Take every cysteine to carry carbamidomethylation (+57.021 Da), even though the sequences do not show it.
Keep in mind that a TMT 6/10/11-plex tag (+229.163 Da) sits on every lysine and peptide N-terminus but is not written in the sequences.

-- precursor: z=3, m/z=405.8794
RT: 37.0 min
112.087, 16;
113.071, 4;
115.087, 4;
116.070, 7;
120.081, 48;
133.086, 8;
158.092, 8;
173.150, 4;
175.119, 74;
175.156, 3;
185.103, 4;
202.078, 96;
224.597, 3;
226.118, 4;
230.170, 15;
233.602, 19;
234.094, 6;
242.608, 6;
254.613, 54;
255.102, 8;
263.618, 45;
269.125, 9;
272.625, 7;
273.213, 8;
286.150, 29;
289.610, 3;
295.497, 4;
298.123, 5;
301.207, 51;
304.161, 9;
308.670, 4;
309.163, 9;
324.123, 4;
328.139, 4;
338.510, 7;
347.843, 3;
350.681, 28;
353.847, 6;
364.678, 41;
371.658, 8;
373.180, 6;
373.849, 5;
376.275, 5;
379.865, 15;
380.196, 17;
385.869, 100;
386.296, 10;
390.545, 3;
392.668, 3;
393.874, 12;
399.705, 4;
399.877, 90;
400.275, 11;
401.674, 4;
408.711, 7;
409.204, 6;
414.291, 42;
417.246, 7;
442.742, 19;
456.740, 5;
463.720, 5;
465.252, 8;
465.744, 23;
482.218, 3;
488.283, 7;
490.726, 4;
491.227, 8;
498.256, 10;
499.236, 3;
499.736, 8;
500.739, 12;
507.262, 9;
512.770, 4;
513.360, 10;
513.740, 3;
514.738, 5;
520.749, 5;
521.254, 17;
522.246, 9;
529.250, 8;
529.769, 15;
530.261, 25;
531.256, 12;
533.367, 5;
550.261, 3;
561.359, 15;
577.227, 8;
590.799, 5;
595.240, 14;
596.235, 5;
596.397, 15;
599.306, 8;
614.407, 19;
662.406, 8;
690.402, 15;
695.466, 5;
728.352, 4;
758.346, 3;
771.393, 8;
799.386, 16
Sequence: ALFEALER with a calcium ion in place of two protons (+37.947 Da) (unlocalised)
Confidence in the match: strong
Measured neutral mass: 1214.616 Da
Fragment ions: 175.12 (y1+), 304.16 (y2+), 417.25 (y3+), 488.28 (y4+), 328.14 (y5++), 401.67 (y6++), 301.21 (b1+), 414.29 (b2+), 561.36 (b3+), 728.35 (b4+), 799.39 (b5+), 158.09 (y1-NH3+), 286.15 (y2-H2O+), 392.67 (y6-H2O++), 273.21 (a1+), 386.30 (a2+), 533.37 (a3+), 771.39 (a5+), 399.88 (precursor-H2O+++), 112.09 (R-NH3 immonium), 120.08 (F immonium), 230.17 (whole tag)

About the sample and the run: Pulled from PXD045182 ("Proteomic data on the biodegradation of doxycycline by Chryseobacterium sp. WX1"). The sample comes from Chryseobacterium sp. P567. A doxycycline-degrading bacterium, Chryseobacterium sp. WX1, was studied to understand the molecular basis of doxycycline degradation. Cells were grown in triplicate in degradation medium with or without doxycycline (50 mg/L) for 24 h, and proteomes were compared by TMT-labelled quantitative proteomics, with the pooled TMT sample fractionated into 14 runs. Sample details: strain: WX1; material: cells; time: 24 h; medium: doxycycline degradation medium. Peptides were produced with trypsin as the protease. The spectra come from Orbitrap Exploris 480, and fragmentation was by HCD.